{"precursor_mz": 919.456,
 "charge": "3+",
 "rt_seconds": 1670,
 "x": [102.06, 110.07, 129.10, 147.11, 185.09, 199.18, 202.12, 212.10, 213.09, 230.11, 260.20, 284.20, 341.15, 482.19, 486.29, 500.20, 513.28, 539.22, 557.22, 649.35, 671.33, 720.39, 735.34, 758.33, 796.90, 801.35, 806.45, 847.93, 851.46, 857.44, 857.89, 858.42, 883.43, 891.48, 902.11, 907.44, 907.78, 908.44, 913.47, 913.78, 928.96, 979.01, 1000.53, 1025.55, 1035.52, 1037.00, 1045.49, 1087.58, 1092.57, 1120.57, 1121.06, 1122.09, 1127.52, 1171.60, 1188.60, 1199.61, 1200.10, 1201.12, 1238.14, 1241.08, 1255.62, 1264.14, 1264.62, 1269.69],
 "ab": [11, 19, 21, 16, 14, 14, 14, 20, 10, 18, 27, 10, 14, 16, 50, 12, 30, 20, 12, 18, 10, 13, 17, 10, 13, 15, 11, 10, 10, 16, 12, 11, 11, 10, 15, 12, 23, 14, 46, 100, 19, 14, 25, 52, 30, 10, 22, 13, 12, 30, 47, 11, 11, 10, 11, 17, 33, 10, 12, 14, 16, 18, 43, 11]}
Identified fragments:
| m/z | ion |
|---|---|
| 102.06 | immonium E |
| 110.07 | immonium H |
| 129.10 | y1-H2O |
| 147.11 | y1 |
| 202.12 | a2 |
| 212.10 | b2-H2O |
| 213.09 | b2-NH3 |
| 230.11 | b2 |
| 260.20 | y2 |
| 341.15 | b3-H2O |
| 486.29 | y4 |
| 500.20 | b5-NH3 |
| 513.28 | y9++ |
| 557.22 | b6-NH3 |
| 649.35 | y5 |
| 720.39 | y6 |
| 735.34 | b14-H2O++ |
| 796.90 | y14++ |
| 801.35 | b15-NH3++ |
| 857.44 | y7 |
| 857.89 | b16-NH3++ |
| 883.43 | b9-NH3 |
| 913.47 | precursor-H2O+++ |
| 913.78 | precursor-NH3+++ |
| 928.96 | y16++ |
| 1025.55 | y9 |
| 1035.52 | y18++ |
| 1045.49 | b10-H2O |
| 1120.57 | y20++ |
| 1127.52 | b21-NH3++ |
| 1199.61 | y22++ |
| 1200.10 | y22++ iso1 |
| 1255.62 | y23-NH3++ |
| 1264.14 | y23++ |
| 1269.69 | y11 |
Call: QTEGTGINVYTHGEMLPAHAYPELK
Reliability: 99%
Formula: C122H186N32O39S; Monoisotopic mass: 2755.3276 Da; Matched intensity: 64%; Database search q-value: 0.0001; Measured neutral mass: 2755.346 Da; Order taken from the database: Q1-T2, G4-T5, G6-I7, N8-V9, Y10-T11, H12-E14, M15-L16, P17-A18, P22-E23

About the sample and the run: Sample from Desulfofundulus sp. TPOSR. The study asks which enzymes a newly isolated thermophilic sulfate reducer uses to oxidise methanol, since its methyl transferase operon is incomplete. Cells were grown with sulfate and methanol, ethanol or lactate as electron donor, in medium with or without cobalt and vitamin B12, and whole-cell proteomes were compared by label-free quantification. Sample details: strain: TPOSR (DSM 110707); genome: GCF_011393055.1; material: cells; treatment: lactate (20 mM) as electron donor; time: mid-exponential phase. Digestion protease: trypsin. MS instrument: Orbitrap Exploris 480 | fragmentation: HCD.